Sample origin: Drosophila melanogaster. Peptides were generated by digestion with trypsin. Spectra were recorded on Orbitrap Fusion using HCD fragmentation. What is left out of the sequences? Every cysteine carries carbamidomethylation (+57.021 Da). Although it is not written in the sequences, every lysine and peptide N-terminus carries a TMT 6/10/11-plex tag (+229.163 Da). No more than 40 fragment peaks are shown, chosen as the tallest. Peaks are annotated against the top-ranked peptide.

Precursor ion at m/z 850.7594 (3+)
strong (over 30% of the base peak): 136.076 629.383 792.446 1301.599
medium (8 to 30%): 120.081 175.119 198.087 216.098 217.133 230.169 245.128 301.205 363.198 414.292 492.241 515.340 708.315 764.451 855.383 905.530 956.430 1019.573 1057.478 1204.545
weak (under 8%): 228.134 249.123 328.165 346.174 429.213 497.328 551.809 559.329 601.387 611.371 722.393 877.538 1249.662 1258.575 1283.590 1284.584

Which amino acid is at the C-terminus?
R, arginine.

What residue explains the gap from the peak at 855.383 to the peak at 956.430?
The distance between the peaks is 101.047, which fits the residue mass of threonine (T), 101.048.

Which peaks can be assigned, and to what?
175.119 is y(1)+, 363.198 is y(3)+, 492.241 is y(4)+, 708.315 is y(6)+, 855.383 is y(7)+, 956.430 is y(8)+, 1057.478 is y(9)+, 1204.545 is y(10)+, 1301.599 is y(11)+, 301.205 is b(1)+, 414.292 is b(2)+, 515.340 is b(3)+, 629.383 is b(4)+, 792.446 is b(5)+, 905.530 is b(6)+, 1019.573 is b(7)+, 1249.662 is b(9)+, 346.174 is y(3)-NH3+, 1283.590 is y(11)-H2O+, 1284.584 is y(11)-NH3+, 497.328 is b(3)-H2O+, 611.371 is b(4)-H2O+, 601.387 is a(4)+, 764.451 is a(5)+, 877.538 is a(6)+, 198.087 is internal-TN-H2O, 216.098 is internal-TN, 217.133 is internal-PF-CO, 228.134 is internal-LN, 245.128 is internal-PF, 249.123 is internal-FT, 120.081 is imm. F, 136.076 is imm. Y, 230.169 is intact tag

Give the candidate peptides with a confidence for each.
ALTNYLNTEPFTTFSEETSR
Probability correct: 99%
Not ruled out: n/a

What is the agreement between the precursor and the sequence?
The error is +2.9 ppm, given a calculated m/z of 850.7569.

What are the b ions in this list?
b1, b2, b3, b4, b5, b6, b7 and b9.